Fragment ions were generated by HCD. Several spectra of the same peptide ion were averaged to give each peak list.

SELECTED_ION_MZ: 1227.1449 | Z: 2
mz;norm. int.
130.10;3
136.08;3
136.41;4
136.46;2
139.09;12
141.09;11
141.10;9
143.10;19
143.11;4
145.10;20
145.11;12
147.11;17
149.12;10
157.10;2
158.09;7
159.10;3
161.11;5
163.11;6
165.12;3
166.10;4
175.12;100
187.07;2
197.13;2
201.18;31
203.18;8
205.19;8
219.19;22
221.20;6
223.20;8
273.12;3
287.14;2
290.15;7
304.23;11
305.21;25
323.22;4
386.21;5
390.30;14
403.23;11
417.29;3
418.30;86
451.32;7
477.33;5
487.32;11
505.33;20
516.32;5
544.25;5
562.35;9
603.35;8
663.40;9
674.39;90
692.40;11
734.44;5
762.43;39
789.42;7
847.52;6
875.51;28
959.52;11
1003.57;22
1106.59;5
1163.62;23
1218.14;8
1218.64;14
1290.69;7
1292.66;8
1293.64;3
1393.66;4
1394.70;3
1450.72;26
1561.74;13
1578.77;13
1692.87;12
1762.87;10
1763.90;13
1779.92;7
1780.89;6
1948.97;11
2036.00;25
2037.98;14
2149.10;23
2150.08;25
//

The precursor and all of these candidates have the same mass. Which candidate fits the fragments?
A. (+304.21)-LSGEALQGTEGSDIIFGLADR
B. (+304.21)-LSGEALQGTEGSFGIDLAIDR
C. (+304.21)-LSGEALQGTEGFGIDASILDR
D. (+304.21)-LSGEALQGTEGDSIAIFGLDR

Answer C: (+304.21)-LSGEALQGTEGFGIDASILDR.

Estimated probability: 99%
Peak assignments:
y1 +R: 175.12
y2 +D: 290.15
y3 +L: 403.23
y4 +I: 516.32
y5 +S: 603.35
y6 +A: 674.39
y7 +D: 789.42
y9 +GI: 959.52
y10 +F: 1106.59
y11 +G: 1163.62
y12 +E: 1292.66
y14 +GT: 1450.72
y15 +Q: 1578.77
y19: 1948.97
y20 +S: 2036.00
b1 +(+304.21)-L: 418.30
b2 +S: 505.33
b3 +G: 562.35
b5 +EA: 762.43
b6 +L: 875.51
b7 +Q: 1003.57
b10 +GTE: 1290.69
b15: 1779.92
y1-NH3: 158.09
y2-NH3: 273.12
y3-NH3: 386.21
y15-NH3: 1561.74
b2-H2O: 487.32
a1: 390.30
a2: 477.33
a5: 734.44
a6: 847.52
prec-H2O^2+: 1218.14
prec-NH3^2+: 1218.64
int. GE: 187.07
tag ion: 305.21
y12 isotope: 1293.64
b15 isotope: 1780.89